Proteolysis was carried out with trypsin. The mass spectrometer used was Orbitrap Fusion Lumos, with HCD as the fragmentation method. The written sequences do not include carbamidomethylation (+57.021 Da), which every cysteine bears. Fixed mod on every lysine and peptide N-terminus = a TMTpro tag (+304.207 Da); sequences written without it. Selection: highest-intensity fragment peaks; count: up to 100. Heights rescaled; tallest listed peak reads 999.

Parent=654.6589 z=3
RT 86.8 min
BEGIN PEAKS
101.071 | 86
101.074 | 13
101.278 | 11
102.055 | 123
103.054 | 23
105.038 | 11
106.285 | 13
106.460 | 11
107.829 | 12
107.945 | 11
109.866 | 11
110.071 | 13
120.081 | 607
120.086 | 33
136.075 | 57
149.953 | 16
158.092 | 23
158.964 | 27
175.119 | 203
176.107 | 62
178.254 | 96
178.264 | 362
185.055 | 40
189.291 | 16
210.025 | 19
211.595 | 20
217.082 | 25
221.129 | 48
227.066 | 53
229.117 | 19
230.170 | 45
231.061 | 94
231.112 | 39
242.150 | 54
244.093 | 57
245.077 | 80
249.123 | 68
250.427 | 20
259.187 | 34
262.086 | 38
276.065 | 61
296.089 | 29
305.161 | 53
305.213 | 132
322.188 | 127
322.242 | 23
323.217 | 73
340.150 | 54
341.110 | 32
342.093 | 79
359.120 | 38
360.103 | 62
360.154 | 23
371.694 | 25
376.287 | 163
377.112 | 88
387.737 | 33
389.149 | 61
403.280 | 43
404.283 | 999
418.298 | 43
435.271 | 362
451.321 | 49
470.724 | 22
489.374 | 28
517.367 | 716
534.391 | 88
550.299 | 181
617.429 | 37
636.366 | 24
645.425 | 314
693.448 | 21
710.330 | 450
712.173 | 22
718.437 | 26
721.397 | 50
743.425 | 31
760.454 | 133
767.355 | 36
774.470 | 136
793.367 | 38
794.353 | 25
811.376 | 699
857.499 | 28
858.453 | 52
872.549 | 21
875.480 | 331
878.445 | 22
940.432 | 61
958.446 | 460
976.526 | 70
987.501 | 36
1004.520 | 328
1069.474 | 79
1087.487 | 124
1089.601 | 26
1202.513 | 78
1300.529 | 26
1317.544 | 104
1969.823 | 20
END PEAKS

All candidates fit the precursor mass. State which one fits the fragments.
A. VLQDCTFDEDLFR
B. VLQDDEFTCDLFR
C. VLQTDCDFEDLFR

VLQDDEFTCDLFR, candidate B.

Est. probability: 99%
Assigned peaks: 175.119 -> y1, 322.188 -> y2, 435.271 -> y3, 550.299 -> y4, 710.330 -> y5, 811.376 -> y6, 958.446 -> y7, 1087.487 -> y8, 1202.513 -> y9, 1317.544 -> y10, 404.283 -> b1, 517.367 -> b2, 645.425 -> b3, 760.454 -> b4, 875.480 -> b5, 1004.520 -> b6, 158.092 -> y1-NH3, 305.161 -> y2-NH3, 793.367 -> y6-H2O, 794.353 -> y6-NH3, 940.432 -> y7-H2O, 470.724 -> y7-H2O 2+, 1069.474 -> y8-H2O, 743.425 -> b4-NH3, 858.453 -> b5-NH3, 987.501 -> b6-NH3, 376.287 -> a1, 489.374 -> a2, 617.429 -> a3, 976.526 -> a6, 217.082 -> DE-CO internal, 221.129 -> FT-CO internal, 227.066 -> DE-H2O internal, 229.117 -> DL internal, 231.061 -> DD internal, 231.112 -> FT-H2O internal, 242.150 -> LQ internal, 244.093 -> QD internal, 245.077 -> DE internal, 249.123 -> FT internal, 262.086 -> TC internal, 276.065 -> CD internal, 342.093 -> DDE-H2O internal, 359.120 -> QDD internal, 360.103 -> DDE internal, 377.112 -> TCD internal, 389.149 -> CDL internal, 101.071 -> immonium Q, 102.055 -> immonium E, 120.081 -> immonium F, 305.213 -> whole tag